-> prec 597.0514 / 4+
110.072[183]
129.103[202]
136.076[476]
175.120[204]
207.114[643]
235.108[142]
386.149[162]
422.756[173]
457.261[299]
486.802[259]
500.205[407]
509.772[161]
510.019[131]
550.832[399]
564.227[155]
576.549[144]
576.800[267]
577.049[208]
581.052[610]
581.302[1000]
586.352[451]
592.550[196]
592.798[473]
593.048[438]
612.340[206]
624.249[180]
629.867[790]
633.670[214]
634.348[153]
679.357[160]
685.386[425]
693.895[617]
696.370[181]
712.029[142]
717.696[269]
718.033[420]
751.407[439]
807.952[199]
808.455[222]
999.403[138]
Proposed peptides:
  AYDHHM[+15.9949]LDQSAQKIVETARR (99%)
Monoisotopic mass: 2384.1655 Da
Mass error: +4.6 ppm
Matched intensity: 86%
Backbone bonds with an ion: 13 of 19
Observed mass: 2384.176 Da
Stretches of unproven order: A1-Y2, I14-R19
Assignments: H immonium at 110.072; Y immonium at 136.076; y1+ at 175.120; a2+ at 207.114; b2+ at 235.108; b6++ at 386.149; y7++ at 422.756; y8++ at 486.802; b8++ at 500.205; y17++++ at 509.772; y17++++ isotope at 510.019; y9++ at 550.832; b9++ at 564.227; precursor-CH4SO++++ at 581.052; precursor-CH4SO++++ isotope at 581.302; y10++ at 586.352; precursor-H2O++++ at 592.550; precursor-NH3++++ at 592.798; precursor-NH3++++ isotope at 593.048; b5+ at 624.249; y11++ at 629.867; y16+++ at 633.670; y17+++ at 679.357; y12-NH3++ at 685.386; y12++ at 693.895; y18+++ at 717.696; y18+++ isotope at 718.033; y13++ at 751.407; y14++ at 807.952; y14++ isotope at 808.455; b8+ at 999.403

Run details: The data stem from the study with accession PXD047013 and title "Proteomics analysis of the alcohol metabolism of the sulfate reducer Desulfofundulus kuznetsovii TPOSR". The sample under study is from Desulfofundulus sp. TPOSR. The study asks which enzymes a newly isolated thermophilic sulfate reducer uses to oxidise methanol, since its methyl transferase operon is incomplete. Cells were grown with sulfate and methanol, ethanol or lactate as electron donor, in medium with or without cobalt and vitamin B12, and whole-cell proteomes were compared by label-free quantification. The sample: strain: TPOSR (DSM 110707); genome: GCF_011393055.1; material: cells; treatment: lactate (20 mM) as electron donor; time: mid-exponential phase. Protease for the digest: trypsin. Precursors were fragmented using HCD; instrument: Orbitrap Exploris 480.